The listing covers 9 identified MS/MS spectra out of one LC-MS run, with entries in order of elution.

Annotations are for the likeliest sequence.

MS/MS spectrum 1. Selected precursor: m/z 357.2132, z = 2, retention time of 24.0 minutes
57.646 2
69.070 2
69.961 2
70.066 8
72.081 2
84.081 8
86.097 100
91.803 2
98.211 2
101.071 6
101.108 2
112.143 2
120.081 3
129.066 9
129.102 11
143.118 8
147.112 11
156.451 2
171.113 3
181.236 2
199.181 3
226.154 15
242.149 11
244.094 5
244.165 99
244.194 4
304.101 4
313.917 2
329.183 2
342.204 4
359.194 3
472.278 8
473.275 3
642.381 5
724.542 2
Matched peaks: y1+ (147.112); y2+ (244.165); y3+ (359.194); y4+ (472.278); y6+ (642.381); b2+ (129.066); b3+ (242.149); y1-H2O+ (129.102); y2-H2O+ (226.154); a2+ (101.071); int. GI-CO (143.118); int. GI (171.113); int. IID (342.204); immonium P (70.066); immonium K-NH3 (84.081); immonium L/I (86.097); immonium K (101.108)
Top candidate: AGIIDPK (0.99)
Formula: C32H56N8O10 | Intensity explained: 87% | Measured neutral mass: 712.412 Da

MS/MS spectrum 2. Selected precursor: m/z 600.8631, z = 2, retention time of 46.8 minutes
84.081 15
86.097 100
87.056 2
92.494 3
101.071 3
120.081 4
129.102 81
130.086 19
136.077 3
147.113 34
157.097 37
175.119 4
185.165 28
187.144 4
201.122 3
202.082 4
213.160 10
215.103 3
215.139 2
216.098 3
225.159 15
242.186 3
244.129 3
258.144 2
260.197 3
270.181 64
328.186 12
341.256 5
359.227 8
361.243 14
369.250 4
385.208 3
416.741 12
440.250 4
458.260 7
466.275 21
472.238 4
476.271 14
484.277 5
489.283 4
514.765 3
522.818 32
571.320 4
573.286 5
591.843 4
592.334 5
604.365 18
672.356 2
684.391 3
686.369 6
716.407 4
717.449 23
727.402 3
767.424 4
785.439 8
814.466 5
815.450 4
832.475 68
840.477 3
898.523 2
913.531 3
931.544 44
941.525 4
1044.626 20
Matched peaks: y1+ (147.113); y2+ (260.197); y3+ (361.243); y4+ (476.271); y5+ (604.365); y6+ (717.449); y6++ (359.227); y7+ (832.475); y7++ (416.741); y8+ (931.544); y8++ (466.275); y9+ (1044.626); y9++ (522.818); b2+ (157.097); b3+ (270.181); b4+ (369.250); b5+ (484.277); b8+ (840.477); b9+ (941.525); y1-NH3+ (130.086); y4-H2O+ (458.260); y7-H2O+ (814.466); y7-NH3+ (815.450); y8-H2O+ (913.531); a2+ (129.102); a3+ (242.186); a4+ (341.256); int. VL-CO (185.165); int. TI-CO (187.144); int. VL (213.160); int. VD (215.103); int. TI (215.139); int. KD (244.129); int. LVD (328.186); int. DIKD (472.238); immonium K-NH3 (84.081); immonium L/I (86.097)
Top candidate: GVLVDIKDTIK (0.99)
Formula: C54H97N13O17 | Intensity explained: 87% | Measured neutral mass: 1199.712 Da

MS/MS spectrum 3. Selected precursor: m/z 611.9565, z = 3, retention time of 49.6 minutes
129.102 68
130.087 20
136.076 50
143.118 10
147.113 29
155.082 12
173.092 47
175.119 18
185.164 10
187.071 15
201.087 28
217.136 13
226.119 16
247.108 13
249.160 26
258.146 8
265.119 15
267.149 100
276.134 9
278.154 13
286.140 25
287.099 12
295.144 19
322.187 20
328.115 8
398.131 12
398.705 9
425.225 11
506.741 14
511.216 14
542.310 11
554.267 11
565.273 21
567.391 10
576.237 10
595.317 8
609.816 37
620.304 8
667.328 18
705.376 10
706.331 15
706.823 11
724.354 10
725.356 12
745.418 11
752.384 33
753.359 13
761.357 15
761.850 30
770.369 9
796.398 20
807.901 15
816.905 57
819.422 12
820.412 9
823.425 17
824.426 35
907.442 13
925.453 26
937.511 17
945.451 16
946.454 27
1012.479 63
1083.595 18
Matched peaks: y1+ (147.113); y2+ (278.154); y3+ (425.225); y4+ (554.267); y7+ (796.398); y7++ (398.705); y8+ (925.453); y9+ (1012.479); y9++ (506.741); y11++ (620.304); y13++ (706.331); y14++ (770.369); b2+ (295.144); y1-H2O+ (129.102); y1-NH3+ (130.087); y8-H2O+ (907.442); y14-H2O++ (761.357); y14-NH3++ (761.850); a2+ (267.149); int. GDN (287.099)
Top candidate: FFQGDNLSEGGKEFMK (0.99)
Formula: C82H120N20O26S | Intensity explained: 38% | Measured neutral mass: 1832.848 Da

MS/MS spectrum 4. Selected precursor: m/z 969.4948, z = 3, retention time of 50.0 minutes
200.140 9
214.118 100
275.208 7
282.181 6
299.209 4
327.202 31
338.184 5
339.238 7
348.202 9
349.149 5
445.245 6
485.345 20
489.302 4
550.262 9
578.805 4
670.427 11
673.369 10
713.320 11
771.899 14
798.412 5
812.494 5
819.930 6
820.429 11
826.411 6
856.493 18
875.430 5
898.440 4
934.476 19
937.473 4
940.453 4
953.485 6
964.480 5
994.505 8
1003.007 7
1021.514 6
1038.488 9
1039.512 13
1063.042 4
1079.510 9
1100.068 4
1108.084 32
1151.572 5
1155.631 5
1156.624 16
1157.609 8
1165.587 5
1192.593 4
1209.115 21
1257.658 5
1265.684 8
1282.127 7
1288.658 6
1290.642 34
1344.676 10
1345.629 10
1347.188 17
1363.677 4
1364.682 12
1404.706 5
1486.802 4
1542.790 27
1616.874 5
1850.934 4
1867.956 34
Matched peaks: y2+ (275.208); y4+ (485.345); y6+ (670.427); y8+ (856.493); y10+ (1156.624); y10++ (578.805); y11+ (1257.658); y12+ (1344.676); y14+ (1542.790); y14++ (771.899); y17+ (1867.956); y17++ (934.476); y18++ (1003.007); y20++ (1108.084); y21++ (1165.587); y22++ (1209.115); y23++ (1290.642); y24++ (1347.188); b2+ (214.118); b3+ (327.202); b9+ (1039.512); b12+ (1364.682); y17-NH3+ (1850.934); y18-NH3++ (994.505); y23-NH3++ (1282.127); b9-H2O+ (1021.514); a3+ (299.209); int. PIK (339.238); int. PLH (348.202); int. PLHPEV (673.369)
Top candidate: VNIYSDPLHPEVPTSTWNGEGQPIKK (0.99)
Formula: C131H200N34O41 | Intensity explained: 71% | Measured neutral mass: 2905.463 Da

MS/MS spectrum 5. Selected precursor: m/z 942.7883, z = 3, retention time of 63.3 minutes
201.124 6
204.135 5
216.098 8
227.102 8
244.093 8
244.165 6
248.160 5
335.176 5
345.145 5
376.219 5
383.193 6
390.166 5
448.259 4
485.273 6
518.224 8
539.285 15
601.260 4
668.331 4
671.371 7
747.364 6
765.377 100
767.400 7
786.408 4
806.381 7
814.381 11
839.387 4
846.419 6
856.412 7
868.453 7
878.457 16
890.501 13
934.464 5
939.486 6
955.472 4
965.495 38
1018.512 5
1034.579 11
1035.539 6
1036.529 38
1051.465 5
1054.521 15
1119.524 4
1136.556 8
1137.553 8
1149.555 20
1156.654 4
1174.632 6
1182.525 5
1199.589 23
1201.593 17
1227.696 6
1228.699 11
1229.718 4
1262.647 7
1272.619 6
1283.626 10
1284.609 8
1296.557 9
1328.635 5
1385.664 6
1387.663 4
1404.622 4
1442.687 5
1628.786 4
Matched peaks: y2+ (248.160); y3+ (376.219); y4+ (539.285); y5+ (668.331); y6+ (765.377); y6++ (383.193); y7+ (878.457); y8+ (965.495); y9+ (1036.529); y10+ (1199.589); y11+ (1328.635); y12+ (1442.687); b4+ (485.273); b6+ (671.371); b10+ (1136.556); b11+ (1283.626); b14++ (814.381); y6-H2O+ (747.364); y9-H2O+ (1018.512); b7-H2O+ (767.400); b8-H2O+ (868.453); b10-NH3+ (1119.524); int. IS (201.124); int. NT (216.098); int. PE (227.102); int. NE (244.093); int. PEY (390.166); int. PEYQ (518.224); b10+ isotope (1137.553)
Top candidate: KNEISVNTSYFTNEYASLPEYQTK (0.99)
Formula: C126H188N30O44 | Intensity explained: 61% | Measured neutral mass: 2825.343 Da

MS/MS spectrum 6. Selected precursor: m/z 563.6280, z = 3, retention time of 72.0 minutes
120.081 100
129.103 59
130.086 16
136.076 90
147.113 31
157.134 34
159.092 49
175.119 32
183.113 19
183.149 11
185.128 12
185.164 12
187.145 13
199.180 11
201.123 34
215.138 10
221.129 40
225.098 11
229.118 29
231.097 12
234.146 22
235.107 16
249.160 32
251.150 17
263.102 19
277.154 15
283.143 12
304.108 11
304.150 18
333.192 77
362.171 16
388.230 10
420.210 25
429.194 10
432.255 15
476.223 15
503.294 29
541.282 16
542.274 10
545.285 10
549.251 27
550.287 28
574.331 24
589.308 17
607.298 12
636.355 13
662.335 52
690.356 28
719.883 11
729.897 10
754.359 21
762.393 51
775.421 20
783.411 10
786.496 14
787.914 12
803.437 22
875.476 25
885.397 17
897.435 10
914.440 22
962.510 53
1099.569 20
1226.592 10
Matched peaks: y1+ (147.113); y2+ (234.146); y4+ (420.210); y5+ (549.251); y6+ (662.335); y7+ (775.421); b3+ (429.194); b4+ (542.274); b7+ (783.411); b8+ (914.440); y1-H2O+ (129.103); y1-NH3+ (130.086); b8-NH3+ (897.435); immonium W (159.092)
Top candidate: WNQILGAMILEGESK (0.99)
Formula: C75H121N19O23S | Intensity explained: 23% | Source protein: chorismate mutase (SAMN05192540_0382, A0A1H4JHV5) | Location: 318-332 | Measured neutral mass: 1687.862 Da

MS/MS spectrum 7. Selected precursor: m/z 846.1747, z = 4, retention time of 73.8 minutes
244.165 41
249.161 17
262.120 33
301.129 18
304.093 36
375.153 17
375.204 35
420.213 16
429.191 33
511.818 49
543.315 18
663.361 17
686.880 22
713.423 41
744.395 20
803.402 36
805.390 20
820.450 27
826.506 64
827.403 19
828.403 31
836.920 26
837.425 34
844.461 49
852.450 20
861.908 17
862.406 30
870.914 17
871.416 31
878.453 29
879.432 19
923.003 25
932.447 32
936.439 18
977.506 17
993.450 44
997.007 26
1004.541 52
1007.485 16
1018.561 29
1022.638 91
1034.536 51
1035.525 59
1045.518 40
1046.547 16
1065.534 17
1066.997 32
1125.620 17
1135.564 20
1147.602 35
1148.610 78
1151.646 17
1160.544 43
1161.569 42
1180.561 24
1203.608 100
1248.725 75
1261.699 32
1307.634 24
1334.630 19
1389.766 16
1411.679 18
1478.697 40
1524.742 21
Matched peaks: y2+ (244.165); y5+ (543.315); y7+ (713.423); y8+ (826.506); y10+ (1022.638); y10++ (511.818); y11+ (1151.646); y12+ (1248.725); b4+ (375.153); b13+ (1411.679); b14+ (1524.742); b15++ (827.403); b16++ (870.914); b17++ (936.439); b18++ (993.450); b19++ (1066.997); b24++ (1334.630); b16-H2O++ (861.908); b16-NH3++ (862.406); b16++ isotope (871.416)
Top candidate: TGDTMSDEKHPIVLESMNFPEPVIGIAVEPK as its M+1 isotope (0.85)
Formula: C149H238N36O49S2 | Intensity explained: 33% | Measured neutral mass: 3380.670 Da (M+1 peak)

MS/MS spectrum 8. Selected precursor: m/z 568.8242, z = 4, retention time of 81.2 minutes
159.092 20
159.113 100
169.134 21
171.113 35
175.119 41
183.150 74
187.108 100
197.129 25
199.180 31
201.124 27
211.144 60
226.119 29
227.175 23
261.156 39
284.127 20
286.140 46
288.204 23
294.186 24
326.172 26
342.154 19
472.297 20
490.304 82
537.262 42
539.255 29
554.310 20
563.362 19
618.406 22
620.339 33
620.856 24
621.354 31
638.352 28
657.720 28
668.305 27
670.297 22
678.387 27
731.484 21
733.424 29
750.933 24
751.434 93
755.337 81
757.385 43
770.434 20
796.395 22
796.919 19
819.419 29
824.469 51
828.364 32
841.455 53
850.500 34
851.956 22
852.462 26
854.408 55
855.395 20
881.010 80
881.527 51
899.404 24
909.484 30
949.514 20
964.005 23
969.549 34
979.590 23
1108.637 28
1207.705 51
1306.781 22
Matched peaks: y2+ (294.186); y3++ (197.129); y4+ (490.304); y6+ (731.484); y9+ (1108.637); y10+ (1207.705); y11+ (1306.781); y13++ (750.933); y14++ (824.469); y15++ (881.010); y17+++ (657.720); b2+ (187.108); y4-H2O+ (472.297); b3-H2O+ (284.127); a2+ (159.113); int. DPI (326.172); int. FGH (342.154)
Top candidate: VSDPIIFGHVVETFLKPVFK (0.99)
Formula: C111H170N24O27 | Intensity explained: 31% | Measured neutral mass: 2271.268 Da

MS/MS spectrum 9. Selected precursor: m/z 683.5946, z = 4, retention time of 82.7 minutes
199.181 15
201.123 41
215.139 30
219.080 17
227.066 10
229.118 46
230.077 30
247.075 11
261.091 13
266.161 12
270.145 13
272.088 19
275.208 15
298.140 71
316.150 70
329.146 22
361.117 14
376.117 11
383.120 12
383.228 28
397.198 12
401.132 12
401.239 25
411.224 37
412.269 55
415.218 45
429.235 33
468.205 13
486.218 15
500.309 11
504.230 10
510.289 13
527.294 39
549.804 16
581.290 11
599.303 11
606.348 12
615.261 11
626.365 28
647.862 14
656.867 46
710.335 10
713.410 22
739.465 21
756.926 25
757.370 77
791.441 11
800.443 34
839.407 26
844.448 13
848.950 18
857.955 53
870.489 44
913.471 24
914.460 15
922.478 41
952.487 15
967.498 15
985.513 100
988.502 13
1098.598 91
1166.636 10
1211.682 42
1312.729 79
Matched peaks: y2+ (275.208); y3+ (412.269); y4+ (527.294); y5+ (626.365); y7+ (870.489); y8+ (985.513); y9+ (1098.598); y9++ (549.804); y10+ (1211.682); y10++ (606.348); y11+ (1312.729); y11++ (656.867); y12++ (713.410); y13++ (756.926); y14++ (800.443); y15++ (857.955); y16++ (922.478); b2+ (229.118); b3+ (316.150); b4+ (429.235); b7+ (757.370); y8-H2O+ (967.498); y11-H2O++ (647.862); y14-H2O++ (791.441); y15-H2O++ (848.950); y16-H2O++ (913.471); b3-H2O+ (298.140); b4-H2O+ (411.224); b5-H2O+ (510.289); a2+ (201.123); a4+ (401.239); int. IT (215.139); int. DM-CO (219.080); int. ND (230.077); int. DM (247.075); int. ME (261.091); int. HK (266.161); int. VND (329.146); int. NDM (361.117); int. DME (376.117); int. DSIV (415.218)
Top candidate: IDSIVNDMEDSSITLIDMLVDHKK (0.99)
Formula: C116H195N29O42S2 | Intensity explained: 82% | Measured neutral mass: 2730.349 Da

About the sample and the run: Sample: Maribacter sp. MAR_2009_72. Recorded for this sample: strain: MAR_2009_72 (DSM 29384); material: cells; medium: HaHa_100V with 0.3 g/L casamino acids; treatment: galactose; dose: 2 g/L; time: harvest at OD600 0.25. Proteolytic enzyme: trypsin. Mass spectrometer: Q Exactive HF. Fragmentation method: HCD.